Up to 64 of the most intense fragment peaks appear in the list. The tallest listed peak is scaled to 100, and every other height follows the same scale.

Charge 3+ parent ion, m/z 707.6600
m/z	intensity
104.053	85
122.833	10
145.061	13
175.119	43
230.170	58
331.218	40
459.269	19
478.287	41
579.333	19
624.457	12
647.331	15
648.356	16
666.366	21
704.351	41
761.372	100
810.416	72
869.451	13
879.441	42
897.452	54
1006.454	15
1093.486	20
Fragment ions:
175.119,y1
459.269,y5
647.331,y7
704.351,y8
761.372,y9
1006.454,y12
1093.486,y13
331.218,b1
478.287,b2
579.333,b3
666.366,b4
810.416,b6
897.452,b7
648.356,b4-18
879.441,b7-18
869.451,a7
145.061,int SG
104.053,imm. M
230.170,whole tag
Proposed sequence: (+229.16)-TFTSSGSMSGGMGGGMGGGIR (prob. 0.99)
Modified residues: a TMT 6/10/11-plex tag on the N-terminus; Theoretical neutral mass: 2119.9652 Da; Precursor mass error: -3.3 ppm; Bonds covered: 13 of 20; From protein: Keratin 5 (krt5, F1QV31); Protein positions: 7-27; Order taken from the database: S5-G6, G10-M12, G15-M16, G17-I20

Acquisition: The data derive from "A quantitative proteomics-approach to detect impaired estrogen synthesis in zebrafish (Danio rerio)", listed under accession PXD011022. The sample under study is from Danio rerio. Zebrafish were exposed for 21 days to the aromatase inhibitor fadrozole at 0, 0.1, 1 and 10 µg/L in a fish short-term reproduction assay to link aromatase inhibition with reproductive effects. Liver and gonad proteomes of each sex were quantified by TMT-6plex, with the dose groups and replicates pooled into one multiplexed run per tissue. Sample conditions: material: liver; time: 21 days exposure. Digestion enzyme: trypsin. The experiment used Q Exactive as its mass spectrometer.